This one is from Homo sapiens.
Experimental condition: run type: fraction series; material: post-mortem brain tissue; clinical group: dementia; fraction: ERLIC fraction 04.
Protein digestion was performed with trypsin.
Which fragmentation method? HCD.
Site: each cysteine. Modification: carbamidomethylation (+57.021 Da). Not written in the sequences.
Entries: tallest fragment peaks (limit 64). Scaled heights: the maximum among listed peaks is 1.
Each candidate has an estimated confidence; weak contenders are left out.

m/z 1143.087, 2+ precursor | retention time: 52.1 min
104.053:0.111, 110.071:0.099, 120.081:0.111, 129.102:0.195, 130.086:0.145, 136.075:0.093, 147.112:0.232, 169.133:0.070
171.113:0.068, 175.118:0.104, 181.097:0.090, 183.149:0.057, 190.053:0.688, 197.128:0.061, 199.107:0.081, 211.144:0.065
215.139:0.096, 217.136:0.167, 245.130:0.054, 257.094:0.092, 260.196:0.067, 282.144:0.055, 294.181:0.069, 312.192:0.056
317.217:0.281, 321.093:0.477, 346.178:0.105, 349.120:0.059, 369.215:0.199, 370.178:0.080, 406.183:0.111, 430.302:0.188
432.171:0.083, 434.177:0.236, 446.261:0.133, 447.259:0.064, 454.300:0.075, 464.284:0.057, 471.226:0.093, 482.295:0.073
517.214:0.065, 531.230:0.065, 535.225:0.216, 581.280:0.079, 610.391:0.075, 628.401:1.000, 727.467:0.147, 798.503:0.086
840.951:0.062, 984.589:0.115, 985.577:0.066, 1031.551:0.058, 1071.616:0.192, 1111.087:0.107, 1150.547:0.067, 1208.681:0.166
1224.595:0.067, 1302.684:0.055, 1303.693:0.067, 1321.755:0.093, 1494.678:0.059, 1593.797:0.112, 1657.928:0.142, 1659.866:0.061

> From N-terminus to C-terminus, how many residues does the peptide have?
Its length is 20 residues.

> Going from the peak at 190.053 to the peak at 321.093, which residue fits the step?
That is a gap of 131.040, so it matches methionine (M) (residue mass 131.040).

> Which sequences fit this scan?
[Acetyl]-M[Oxidation]MITSQDVLHSWAVPTLGLK
Reliability: good
Competing matches: [Acetyl]-MM[Oxidation]ITSQDVLHSWAVPTLGLK (speculative)
Same sequence; the site is what is uncertain.

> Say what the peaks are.
147.112 -> y1; 260.196 -> y2; 317.217 -> y3; 430.302 -> y4; 628.401 -> y6; 727.467 -> y7; 798.503 -> y8; 984.589 -> y9; 1071.616 -> y10; 1208.681 -> y11; 1321.755 -> y12; 190.053 -> b1; 321.093 -> b2; 434.177 -> b3; 535.225 -> b4; 129.102 -> y1-H2O; 130.086 -> y1-NH3; 610.391 -> y6-H2O; 257.094 -> b2-CH4SO; 370.178 -> b3-CH4SO; 471.226 -> b4-CH4SO; 517.214 -> b4-H2O; 1150.547 -> b10-CH4SO; 406.183 -> a3; 1111.087 -> p-CH4SO++; 169.133 -> internal VP-CO; 171.113 -> internal AV; 181.097 -> internal PT-H2O; 197.128 -> internal VP; 199.107 -> internal PT; 215.139 -> internal IT; 217.136 -> internal MI-CO; 245.130 -> internal MI; 294.181 -> internal PTL-H2O; 312.192 -> internal PTL; 346.178 -> internal MIT; 369.215 -> internal AVPT; 432.171 -> internal TSQD; 482.295 -> internal PTLGL; 104.053 -> immonium M; 110.071 -> immonium H

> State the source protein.
Cytochrome c oxidase subunit 2 (MT-CO2, P00403), residues 152 to 171.

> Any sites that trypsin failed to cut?
No.

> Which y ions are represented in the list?
y1, y2, y3, y4, y6, y7, y8, y9, y10, y11 and y12.

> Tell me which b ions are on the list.
b1, b2, b3 and b4.